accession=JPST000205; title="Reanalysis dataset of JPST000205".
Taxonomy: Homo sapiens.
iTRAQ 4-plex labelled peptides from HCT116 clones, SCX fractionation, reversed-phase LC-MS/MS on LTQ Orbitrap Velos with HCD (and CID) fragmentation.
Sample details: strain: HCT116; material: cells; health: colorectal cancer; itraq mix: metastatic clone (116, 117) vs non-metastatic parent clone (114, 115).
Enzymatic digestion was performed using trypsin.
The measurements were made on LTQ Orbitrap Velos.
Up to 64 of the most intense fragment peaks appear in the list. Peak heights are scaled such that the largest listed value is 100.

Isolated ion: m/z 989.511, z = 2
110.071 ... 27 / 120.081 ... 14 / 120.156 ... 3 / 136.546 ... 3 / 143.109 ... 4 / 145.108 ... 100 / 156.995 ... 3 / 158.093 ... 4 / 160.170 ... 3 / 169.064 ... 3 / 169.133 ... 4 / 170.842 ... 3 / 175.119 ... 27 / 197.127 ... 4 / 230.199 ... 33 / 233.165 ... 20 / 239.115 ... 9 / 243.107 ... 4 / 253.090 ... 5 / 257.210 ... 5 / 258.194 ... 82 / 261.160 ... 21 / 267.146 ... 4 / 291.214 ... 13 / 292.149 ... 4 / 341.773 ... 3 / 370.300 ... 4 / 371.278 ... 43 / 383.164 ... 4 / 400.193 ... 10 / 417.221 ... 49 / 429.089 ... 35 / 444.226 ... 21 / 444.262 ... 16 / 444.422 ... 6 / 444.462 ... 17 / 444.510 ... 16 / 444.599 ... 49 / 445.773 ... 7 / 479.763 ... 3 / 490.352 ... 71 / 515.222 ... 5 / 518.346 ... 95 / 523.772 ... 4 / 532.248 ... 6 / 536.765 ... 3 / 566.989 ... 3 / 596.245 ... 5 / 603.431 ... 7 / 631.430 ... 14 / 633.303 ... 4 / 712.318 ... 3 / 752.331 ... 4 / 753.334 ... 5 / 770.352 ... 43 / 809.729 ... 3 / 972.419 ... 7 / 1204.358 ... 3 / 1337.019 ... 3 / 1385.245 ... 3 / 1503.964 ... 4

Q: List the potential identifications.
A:
  [iTRAQ4plex]-ILFIFIDSDHTDNQR - 0.99

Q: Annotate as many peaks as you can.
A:
- 145.11: intact tag
- 518.35: b(3)
- 258.19: b(1)
- 490.35: a(3)
- 417.22: y(3)
- 770.35: y(6)
- 371.28: b(2)
- 230.20: a(1)
- 110.07: immonium H
- 175.12: y(1)
- 261.16: int. LF
- 233.17: int. LF-CO
- 120.08: immonium F
- 631.43: b(4)
- 400.19: y(3)-NH3
- 239.12: int. HT
- 972.42: y(8)
- 603.43: a(4)
- 532.25: y(4)
- 253.09: int. DH
- 515.22: y(4)-NH3
- 753.33: y(6)-NH3
- 243.11: int. NQ
- 158.09: y(1)-NH3

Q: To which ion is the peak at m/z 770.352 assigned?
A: Identity of m/z 770.352: y(6) - the last 6 residues (HTDNQR), charge 1+.